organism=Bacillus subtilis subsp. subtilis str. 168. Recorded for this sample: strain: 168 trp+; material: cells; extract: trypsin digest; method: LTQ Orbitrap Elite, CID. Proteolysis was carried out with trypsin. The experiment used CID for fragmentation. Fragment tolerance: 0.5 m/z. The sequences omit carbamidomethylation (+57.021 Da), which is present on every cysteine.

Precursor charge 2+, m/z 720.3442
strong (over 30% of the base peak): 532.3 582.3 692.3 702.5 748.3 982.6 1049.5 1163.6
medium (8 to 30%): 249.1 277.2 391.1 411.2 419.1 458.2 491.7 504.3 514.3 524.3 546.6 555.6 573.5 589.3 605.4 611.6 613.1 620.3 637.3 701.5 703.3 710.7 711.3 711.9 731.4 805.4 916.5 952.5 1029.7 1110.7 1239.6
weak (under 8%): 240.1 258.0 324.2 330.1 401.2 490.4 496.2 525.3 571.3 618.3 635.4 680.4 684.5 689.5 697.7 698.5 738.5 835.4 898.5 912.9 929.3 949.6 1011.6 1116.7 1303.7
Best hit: FENPFISDDVTR (prob. 0.99)
Modified residues: none
Taxon: Bacillus subtilis
Ion assignments: 249.1 = a(2), 277.2 = b(2), 391.1 = b(3), 490.4 = y(4), 573.5 = y(10)-H2O^2, 582.3 = y(10)^2, 605.4 = y(5), 618.3 = b(5)-NH3, 635.4 = b(5), 692.3 = y(6), 711.3 = p-H2O^2, 731.4 = b(6)-NH3, 748.3 = b(6), 805.4 = y(7), 835.4 = b(7), 952.5 = y(8), 1049.5 = y(9), 1163.6 = y(10)